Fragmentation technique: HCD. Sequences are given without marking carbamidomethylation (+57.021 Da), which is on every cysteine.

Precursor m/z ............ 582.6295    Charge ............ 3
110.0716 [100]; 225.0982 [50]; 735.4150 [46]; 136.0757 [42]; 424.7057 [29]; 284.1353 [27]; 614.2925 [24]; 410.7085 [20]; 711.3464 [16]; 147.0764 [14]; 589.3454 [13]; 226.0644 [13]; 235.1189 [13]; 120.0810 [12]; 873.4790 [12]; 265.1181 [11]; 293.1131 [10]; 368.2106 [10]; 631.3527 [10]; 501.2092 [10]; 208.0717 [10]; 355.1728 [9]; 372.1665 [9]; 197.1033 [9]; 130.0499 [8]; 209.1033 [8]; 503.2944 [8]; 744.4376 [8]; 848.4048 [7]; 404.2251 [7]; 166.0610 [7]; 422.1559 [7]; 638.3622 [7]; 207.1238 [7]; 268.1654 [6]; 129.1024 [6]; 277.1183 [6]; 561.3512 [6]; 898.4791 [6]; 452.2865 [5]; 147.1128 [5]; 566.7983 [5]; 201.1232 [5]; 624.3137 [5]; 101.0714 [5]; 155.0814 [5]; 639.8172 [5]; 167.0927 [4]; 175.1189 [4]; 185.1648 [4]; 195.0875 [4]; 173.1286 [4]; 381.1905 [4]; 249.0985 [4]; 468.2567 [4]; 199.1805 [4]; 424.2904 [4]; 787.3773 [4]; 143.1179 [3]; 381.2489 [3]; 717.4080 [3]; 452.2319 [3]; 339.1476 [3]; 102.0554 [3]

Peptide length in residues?
It has 15 residues.

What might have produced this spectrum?
SHFELPHYPGLLAHQ, almost certain, 99%

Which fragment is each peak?
imm Q 101.0714
imm E 102.0554
imm H 110.0716
imm F 120.0810
y1-NH3 130.0499
imm Y 136.0757
y1 147.0764
PG internal 155.0814
a2 197.1033
PH-CO internal 207.1238
AH internal 209.1033
b2 225.0982
PH internal 235.1189
PGL internal 268.1654
FE internal 277.1183
y2 284.1353
y3 355.1728
y7++ 368.2106
b3 372.1665
PGLL internal 381.2489
b7++ 424.7057
PGLLA internal 452.2865
y4 468.2567
b4 501.2092
y10++ 566.7983
PGLLAH internal 589.3454
b5 614.2925
y6 638.3622
b11++ 639.8172
b6 711.3464
y7 735.4150
b7 848.4048
y8 898.4791

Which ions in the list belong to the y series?
y1, y2, y3, y4, y6, y7, y8 and y10.

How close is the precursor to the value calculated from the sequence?
By calculation the m/z is 582.6301, which means an error of -1.1 ppm.

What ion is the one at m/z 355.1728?
What appears at m/z 355.1728 is y3, namely the last 3 residues (AHQ), charge 1+.

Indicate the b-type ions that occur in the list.
b2, b3, b4, b5, b6, b7 and b11.